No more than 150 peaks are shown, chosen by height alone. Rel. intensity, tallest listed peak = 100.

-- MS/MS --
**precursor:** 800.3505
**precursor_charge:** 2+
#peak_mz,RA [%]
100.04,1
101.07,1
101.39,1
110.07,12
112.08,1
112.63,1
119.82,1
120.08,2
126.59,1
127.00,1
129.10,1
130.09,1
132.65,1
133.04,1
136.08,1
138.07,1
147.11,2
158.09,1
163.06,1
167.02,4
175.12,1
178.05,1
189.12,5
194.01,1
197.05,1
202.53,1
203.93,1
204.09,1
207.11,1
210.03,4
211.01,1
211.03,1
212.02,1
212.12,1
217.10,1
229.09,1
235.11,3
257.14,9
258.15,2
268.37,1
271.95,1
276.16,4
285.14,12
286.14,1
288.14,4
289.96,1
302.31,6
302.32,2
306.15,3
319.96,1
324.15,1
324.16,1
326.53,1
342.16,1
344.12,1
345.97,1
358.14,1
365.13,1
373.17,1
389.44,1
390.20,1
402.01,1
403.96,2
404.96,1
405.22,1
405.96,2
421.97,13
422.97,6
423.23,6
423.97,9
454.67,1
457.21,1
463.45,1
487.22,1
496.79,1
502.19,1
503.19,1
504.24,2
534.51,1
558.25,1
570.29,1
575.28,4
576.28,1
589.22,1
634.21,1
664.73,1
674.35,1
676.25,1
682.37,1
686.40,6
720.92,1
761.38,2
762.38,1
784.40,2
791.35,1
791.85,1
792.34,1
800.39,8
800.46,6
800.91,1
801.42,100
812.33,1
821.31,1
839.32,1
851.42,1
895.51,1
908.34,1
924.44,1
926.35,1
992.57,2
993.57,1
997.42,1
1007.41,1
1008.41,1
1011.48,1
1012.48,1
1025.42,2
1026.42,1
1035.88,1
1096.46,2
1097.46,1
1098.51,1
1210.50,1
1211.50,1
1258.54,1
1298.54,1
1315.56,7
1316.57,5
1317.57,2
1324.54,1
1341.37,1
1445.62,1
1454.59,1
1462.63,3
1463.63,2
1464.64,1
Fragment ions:
147.11  y1 +K
276.16  y2 +E
390.20  y3 +N
504.24  y4 +N
575.28  y5 +A
674.35  y6 +V
761.38  y7 +S
924.44  y8 +Y
1011.48  y9 +S
1098.51  y10 +S
1258.54  y11 +C(+57.02)
1315.56  y12 +G
1462.63  y13 +F
285.14  b2 +HF
342.16  b3 +G
502.19  b4 +C(+57.02)
589.22  b5 +S
676.25  b6 +S
839.32  b7 +Y
926.35  b8 +S
1025.42  b9 +V
1096.46  b10 +A
1210.50  b11 +N
1324.54  b12 +N
129.10  y1-H2O
130.09  y1-NH3
258.15  y2-H2O
373.17  y3-NH3
487.22  y4-NH3
558.25  y5-NH3
1298.54  y12-NH3
1445.62  y13-NH3
324.15  b3-H2O
821.31  b7-H2O
908.34  b8-H2O
454.67  b8-H2O++
1007.41  b9-H2O
257.14  a2
997.42  a9
791.35  p-H2O++
229.09  internal-NN
358.14  internal-NNE
365.13  internal-FGC(+57.02)
110.07  immonium H
120.08  immonium F
133.04  immonium C(cam)
136.08  immonium Y
286.14  b2 isotope
576.28  y5 isotope
762.38  y7 isotope
791.85  p-H2O++ isotope
792.34  p-H2O++ 2nd isotope
1008.41  b9-H2O isotope
1012.48  y9 isotope
1026.42  b9 isotope
1097.46  b10 isotope
1211.50  b11 isotope
1316.57  y12 isotope
1317.57  y12 2nd isotope
1463.63  y13 isotope
1464.64  y13 2nd isotope
Candidates, best first:
#1 HFGC(+57.02)SSYSVANNEK, 99%
Modified residues: carbamidomethylation on C4
Chemical formula: C67H98N20O24S
Monoisotopic mass: 1598.6784 Da
Precursor mass error: +5.1 ppm
Matched intensity: 32%
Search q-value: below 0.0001
Order taken from the database: none

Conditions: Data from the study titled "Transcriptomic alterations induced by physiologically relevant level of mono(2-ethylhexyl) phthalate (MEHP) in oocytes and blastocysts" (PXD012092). The biological source of the sample is Bos taurus. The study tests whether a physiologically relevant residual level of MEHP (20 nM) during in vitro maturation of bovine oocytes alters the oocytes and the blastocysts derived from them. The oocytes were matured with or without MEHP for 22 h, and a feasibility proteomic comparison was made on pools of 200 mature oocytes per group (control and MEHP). The sample: material: in vitro matured oocytes (pool of 200). Protein cleavage by trypsin. Data were collected on Q Exactive.